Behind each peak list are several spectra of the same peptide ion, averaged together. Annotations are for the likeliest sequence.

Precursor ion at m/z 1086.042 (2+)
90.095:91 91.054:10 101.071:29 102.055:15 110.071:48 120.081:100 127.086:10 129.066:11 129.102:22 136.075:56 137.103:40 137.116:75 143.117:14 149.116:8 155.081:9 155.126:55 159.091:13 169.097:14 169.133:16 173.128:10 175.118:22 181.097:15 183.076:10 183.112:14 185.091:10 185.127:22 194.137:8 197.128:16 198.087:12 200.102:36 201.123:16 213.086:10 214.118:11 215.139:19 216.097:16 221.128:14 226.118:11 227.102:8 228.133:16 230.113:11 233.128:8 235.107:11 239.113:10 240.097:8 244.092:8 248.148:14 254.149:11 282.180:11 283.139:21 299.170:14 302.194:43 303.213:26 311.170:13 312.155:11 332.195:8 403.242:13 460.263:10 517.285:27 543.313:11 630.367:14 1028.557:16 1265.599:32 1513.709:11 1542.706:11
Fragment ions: [(155.126, "y1 +K(+8)"), (302.194, "y2 +F"), (403.242, "y3 +T"), (460.263, "y4 +G"), (517.285, "y5 +G"), (630.367, "y6 +L"), (1265.599, "b11"), (137.116, "y1-H2O"), (143.117, "a2"), (198.087, "int GGT-H2O"), (216.097, "int GGT"), (228.133, "int LGG"), (102.055, "imm E"), (120.081, "imm F"), (136.075, "imm Y")]
ID: IGLTGSYR(+10)YEDFELGGTFK(+8)
Conf.: good, 90%
Modifications: a heavy SILAC label on R8 and a heavy SILAC label on K19
Calculated mass: 2170.0702 Da
Share of listed intensity explained: 38%
Cleavages seen: 7 of 18
Protein: Protease 7 (ompT, P09169)
Position in protein: 201-219
Protein's organism: Escherichia coli

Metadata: organism=Escherichia coli. Fragment ions were generated by HCD.